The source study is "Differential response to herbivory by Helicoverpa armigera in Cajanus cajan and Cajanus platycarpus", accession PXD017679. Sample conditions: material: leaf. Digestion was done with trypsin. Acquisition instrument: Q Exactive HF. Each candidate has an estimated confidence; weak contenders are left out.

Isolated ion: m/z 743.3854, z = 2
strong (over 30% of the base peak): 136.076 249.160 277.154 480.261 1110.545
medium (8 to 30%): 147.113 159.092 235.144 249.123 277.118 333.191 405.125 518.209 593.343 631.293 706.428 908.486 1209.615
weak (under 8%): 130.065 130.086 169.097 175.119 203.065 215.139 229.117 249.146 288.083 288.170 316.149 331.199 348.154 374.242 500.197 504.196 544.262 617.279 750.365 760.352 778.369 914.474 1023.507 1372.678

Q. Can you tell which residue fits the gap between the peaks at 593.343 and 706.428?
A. The spacing of 113.085 matches leucine or isoleucine (L/I), whose residue mass is 113.084.

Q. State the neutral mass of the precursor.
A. It comes to 1484.756 Da, via (m/z − 1.00728) × 2.

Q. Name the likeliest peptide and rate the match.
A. IYVSDSDILFWK
Est. probability: 0.99
Also possible: none close

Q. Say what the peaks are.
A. a2 at 249.16, imm(Y) at 136.08, b2 at 277.15, y9 at 1110.55, y3 at 480.26, y10 at 1209.62, y2 at 333.19, y4 at 593.34, imm(W) at 159.09, internal-SDSD at 405.13, y5 at 706.43, y7 at 908.49, y1 at 147.11, y11 at 1372.68, y1-NH3 at 130.09, y8 at 1023.51, internal-SDI at 316.15, internal-SD at 203.07, internal-DI at 229.12, internal-ILF at 374.24

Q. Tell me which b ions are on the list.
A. b2.